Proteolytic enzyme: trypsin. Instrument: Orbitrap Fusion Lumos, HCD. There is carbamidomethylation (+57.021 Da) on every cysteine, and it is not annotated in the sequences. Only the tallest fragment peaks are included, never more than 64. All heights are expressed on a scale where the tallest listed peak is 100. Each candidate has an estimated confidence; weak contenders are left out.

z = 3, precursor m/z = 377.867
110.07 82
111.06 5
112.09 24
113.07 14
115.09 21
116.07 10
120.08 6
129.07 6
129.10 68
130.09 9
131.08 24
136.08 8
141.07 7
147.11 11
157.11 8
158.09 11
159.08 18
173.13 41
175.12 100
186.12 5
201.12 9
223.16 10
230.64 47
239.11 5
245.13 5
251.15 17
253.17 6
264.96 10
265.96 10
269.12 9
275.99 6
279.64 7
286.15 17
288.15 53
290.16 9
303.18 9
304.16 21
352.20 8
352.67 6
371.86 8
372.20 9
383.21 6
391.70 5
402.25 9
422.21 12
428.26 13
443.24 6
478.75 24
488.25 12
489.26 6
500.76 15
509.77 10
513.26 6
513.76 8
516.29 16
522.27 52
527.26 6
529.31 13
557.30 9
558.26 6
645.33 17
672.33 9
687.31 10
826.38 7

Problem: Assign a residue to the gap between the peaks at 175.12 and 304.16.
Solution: Observed 129.04, residue mass 129.04, matched to glutamate (E).

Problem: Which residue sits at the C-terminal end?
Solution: Residue: arginine (R).

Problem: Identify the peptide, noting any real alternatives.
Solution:
  ASLREDRER | 99%

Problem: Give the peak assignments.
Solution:
175.12 → y1 +R
304.16 → y2 +E
230.64 → y3++ +R
288.15 → y4++ +D
352.67 → y5++ +E
159.08 → b2 +AS
428.26 → b4 +LR
557.30 → b5 +E
672.33 → b6 +D
157.11 → y1-H2O
158.09 → y1-NH3
286.15 → y2-H2O
443.24 → y3-NH3
558.26 → y4-NH3
279.64 → y4-NH3++
687.31 → y5-NH3
422.21 → y6-NH3++
478.75 → y7-NH3++
522.27 → y8-NH3++
141.07 → b2-H2O
131.08 → a2
529.31 → a5
371.86 → prec-H2O+++
372.20 → prec-NH3+++
173.13 → int SL-CO
201.12 → int SL
112.09 → Imm-R-NH3
Apparently also in the isolation window: HLTHENVQR, 3+, precursor 378.53. Ions: b2 251.15, y2 303.18, b3 352.20, y3 402.25, b4 489.26, y4 516.29, y5 645.33